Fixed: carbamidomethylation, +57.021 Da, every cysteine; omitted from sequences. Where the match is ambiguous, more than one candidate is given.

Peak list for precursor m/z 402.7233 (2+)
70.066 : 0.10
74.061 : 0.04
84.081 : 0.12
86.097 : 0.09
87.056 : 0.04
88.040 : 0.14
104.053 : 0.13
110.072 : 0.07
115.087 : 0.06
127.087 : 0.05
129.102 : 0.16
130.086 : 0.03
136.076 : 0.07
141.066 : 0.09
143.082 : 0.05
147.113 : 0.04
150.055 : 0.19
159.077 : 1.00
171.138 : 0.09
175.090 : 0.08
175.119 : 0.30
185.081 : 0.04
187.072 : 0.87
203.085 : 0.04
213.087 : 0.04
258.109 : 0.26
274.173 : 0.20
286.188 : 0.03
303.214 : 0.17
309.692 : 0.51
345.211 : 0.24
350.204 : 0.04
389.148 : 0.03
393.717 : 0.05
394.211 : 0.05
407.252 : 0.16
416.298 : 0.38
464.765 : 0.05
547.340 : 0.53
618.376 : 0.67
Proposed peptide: DAAMLKR
Conf.: 99%
Molecular formula: C33H61N11O10S
Share of listed intensity explained: 82%
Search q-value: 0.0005
From protein: Small ribosomal subunit protein uS2c (rps2, Q3C1H0)
Position in protein: 137-143
Observed mass: 803.432 Da
Interpreted peaks:
m/z 175.119: y1
m/z 303.214: y2
m/z 416.298: y3
m/z 547.340: y4
m/z 274.173: y4^2+
m/z 618.376: y5
m/z 309.692: y5^2+
m/z 345.211: y6^2+
m/z 187.072: b2
m/z 258.109: b3
m/z 389.148: b4
m/z 286.188: y2-NH3
m/z 88.040: a1
m/z 159.077: a2
m/z 393.717: p-H2O^2+
m/z 394.211: p-NH3^2+
m/z 115.087: int AA-CO
m/z 143.082: int AA
m/z 175.090: int AM-CO
m/z 203.085: int AM
m/z 84.081: imm(K-NH3)
m/z 86.097: imm(L/I)
m/z 104.053: imm(M)

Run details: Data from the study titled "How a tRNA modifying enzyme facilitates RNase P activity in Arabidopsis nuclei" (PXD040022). This sample is of Nicotiana benthamiana origin. The sample: material: leaves; extract: immunoprecipitation. Protein cleavage by trypsin. The instrument in this experiment was Q Exactive.